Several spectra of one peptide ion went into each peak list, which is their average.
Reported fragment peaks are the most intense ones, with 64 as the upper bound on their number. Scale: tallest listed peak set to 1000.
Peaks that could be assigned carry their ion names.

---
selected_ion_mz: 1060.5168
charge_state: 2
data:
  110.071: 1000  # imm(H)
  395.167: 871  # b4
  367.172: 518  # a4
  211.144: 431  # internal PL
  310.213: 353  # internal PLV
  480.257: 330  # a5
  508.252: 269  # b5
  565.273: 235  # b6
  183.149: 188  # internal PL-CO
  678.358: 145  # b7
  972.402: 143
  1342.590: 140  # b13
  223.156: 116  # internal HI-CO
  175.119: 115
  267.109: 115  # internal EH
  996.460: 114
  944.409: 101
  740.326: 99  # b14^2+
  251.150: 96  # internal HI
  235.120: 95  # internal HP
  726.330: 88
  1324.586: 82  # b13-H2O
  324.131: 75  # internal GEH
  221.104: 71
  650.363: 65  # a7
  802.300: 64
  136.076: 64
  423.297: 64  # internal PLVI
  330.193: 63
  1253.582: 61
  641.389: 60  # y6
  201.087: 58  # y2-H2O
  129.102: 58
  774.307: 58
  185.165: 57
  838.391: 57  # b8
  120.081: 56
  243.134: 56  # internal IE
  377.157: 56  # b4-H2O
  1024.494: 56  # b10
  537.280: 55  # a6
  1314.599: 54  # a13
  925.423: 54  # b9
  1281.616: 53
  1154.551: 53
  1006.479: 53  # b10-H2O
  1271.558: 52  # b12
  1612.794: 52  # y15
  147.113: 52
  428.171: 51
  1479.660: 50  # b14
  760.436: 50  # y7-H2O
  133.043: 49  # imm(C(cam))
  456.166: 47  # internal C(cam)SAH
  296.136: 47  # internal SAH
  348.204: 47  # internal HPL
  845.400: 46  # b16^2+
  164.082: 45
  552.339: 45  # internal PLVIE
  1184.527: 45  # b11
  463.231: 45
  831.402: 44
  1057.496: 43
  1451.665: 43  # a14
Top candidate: AGEHIGIC(cam)SVC(cam)SAHPLVIEA, almost certain, 99%
Explained intensity: 81%
Backbone bonds with an ion: 12 of 19
Species: Escherichia coli
Stretches of unproven order: A1-H4, P15-L16, V17-A20

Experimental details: The specimen is from Escherichia coli. The technique used to fragment the peptides was HCD.